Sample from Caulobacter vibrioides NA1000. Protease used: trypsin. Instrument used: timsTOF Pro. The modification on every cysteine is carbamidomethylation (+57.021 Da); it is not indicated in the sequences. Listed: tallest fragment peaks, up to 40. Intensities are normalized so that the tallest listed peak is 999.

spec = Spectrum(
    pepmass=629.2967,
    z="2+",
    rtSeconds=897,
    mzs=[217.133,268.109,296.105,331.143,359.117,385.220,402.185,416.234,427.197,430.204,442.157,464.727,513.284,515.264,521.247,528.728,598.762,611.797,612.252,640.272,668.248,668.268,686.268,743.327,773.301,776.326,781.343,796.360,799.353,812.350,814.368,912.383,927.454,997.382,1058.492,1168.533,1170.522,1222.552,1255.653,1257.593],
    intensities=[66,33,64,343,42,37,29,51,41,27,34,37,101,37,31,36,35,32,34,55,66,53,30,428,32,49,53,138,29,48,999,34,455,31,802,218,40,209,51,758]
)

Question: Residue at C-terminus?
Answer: Lysine, K.

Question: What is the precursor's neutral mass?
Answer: Applying (m/z − 1.00728) × 2 yields 1256.579 Da.

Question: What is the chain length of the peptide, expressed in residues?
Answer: It has 11 residues.

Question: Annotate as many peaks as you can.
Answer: 385.220 y3 | 743.327 y6 | 814.368 y7 | 927.454 y8 | 1058.492 y9 | 331.143 b3 | 515.264 b5 | 796.360 y7-H2O | 1168.533 y10-H2O | 427.197 b4-NH3 | 1257.593 prec | 359.117 int DDQ

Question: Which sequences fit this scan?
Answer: AQMIADDQTHK
How sure: almost certain, 99%
Next best: none in contention

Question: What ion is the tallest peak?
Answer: m/z 814.368, ion y7, the last 7 residues (ADDQTHK), charge 1+.

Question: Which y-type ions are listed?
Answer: y3, y6, y7, y8 and y9.